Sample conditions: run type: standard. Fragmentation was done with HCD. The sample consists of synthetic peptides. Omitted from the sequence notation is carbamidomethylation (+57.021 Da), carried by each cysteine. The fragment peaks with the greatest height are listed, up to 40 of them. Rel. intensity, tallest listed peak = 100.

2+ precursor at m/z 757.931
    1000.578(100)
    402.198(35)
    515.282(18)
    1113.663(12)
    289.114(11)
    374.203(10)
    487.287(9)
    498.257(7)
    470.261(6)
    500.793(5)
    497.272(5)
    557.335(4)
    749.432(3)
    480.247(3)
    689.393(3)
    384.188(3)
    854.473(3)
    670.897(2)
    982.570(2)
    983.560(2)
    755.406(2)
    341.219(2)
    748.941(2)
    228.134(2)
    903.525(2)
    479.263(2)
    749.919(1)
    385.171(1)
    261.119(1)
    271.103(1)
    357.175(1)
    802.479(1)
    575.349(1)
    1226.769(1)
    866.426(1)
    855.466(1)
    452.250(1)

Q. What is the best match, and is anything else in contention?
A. {"SSNLLPTLNSGGKVK": "firm"}

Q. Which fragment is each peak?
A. 228.134 = internal-NL, 261.119 = a3, 271.103 = b3-H2O, 289.114 = b3, 341.219 = internal-NLL, 374.203 = a4, 384.188 = b4-H2O, 385.171 = b4-NH3, 402.198 = b4, 487.287 = a5, 497.272 = b5-H2O, 498.257 = b5-NH3, 500.793 = y10++, 515.282 = b5, 557.335 = y11++, 575.349 = y6, 670.897 = y13++, 689.393 = y7, 802.479 = y8, 903.525 = y9, 982.570 = y10-H2O, 983.560 = y10-NH3, 1000.578 = y10, 1113.663 = y11

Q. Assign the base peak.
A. m/z 1000.578 = y10; the last 10 residues (PTLNSGGKVK), charge 1+.

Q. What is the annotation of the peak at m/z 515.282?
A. For m/z 515.282, the assignment is b5: the first 5 residues (SSNLL), charge 1+.